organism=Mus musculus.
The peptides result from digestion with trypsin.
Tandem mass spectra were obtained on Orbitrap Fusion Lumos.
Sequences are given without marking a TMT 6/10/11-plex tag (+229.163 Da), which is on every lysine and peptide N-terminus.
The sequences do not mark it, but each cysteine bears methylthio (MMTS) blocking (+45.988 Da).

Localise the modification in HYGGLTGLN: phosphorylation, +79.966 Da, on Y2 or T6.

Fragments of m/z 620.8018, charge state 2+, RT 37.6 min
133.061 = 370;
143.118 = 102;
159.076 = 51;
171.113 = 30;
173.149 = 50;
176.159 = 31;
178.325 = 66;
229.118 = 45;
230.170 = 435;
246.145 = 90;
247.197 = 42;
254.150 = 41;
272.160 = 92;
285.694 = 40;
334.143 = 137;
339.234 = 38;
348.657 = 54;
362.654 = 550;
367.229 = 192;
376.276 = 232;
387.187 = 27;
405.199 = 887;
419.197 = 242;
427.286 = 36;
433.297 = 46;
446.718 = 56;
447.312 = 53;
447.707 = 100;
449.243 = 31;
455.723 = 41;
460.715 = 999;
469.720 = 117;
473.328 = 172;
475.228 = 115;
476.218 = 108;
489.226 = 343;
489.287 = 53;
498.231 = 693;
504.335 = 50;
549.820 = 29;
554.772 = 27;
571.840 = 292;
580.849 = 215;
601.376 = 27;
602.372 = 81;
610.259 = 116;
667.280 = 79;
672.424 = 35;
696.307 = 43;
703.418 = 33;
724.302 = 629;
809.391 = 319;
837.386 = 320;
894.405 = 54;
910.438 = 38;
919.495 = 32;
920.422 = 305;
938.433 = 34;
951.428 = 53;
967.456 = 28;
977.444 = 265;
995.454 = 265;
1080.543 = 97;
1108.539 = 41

ion(s): b4^2+ at 362.654, b4 at 724.302 and b5 at 837.386 | fits: Y2 | does not fit: T6. Y2 is the modified position, so the peptide reads HY(ph)GGLTGLN.

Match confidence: 0.99
Annotated peaks: 460.715 (b6-H2O^2+) | 498.231 (b7^2+) | 724.302 (b4) | 362.654 (b4^2+) | 230.170 (tag ion) | 133.061 (y1) | 489.226 (b7-H2O^2+) | 837.386 (b5) | 809.391 (a5) | 920.422 (b6-H2O) | 977.444 (b7-H2O) | 995.454 (b7) | 419.197 (b5^2+) | 367.229 (b1) | 469.720 (b6^2+) | 610.259 (b2) | 143.118 (internal GL-CO) | 1080.543 (a8) | 272.160 (internal GLT) | 246.145 (y2) | 667.280 (b3) | 159.076 (internal TG) | 229.118 (y2-NH3) | 696.307 (a4) | 1108.539 (b8) | 254.150 (internal GLT-H2O) | 910.438 (a6) | 339.234 (a1) | 938.433 (b6) | 171.113 (internal GL) | 967.456 (a7) | 387.187 (y4-NH3) | 554.772 (b8^2+)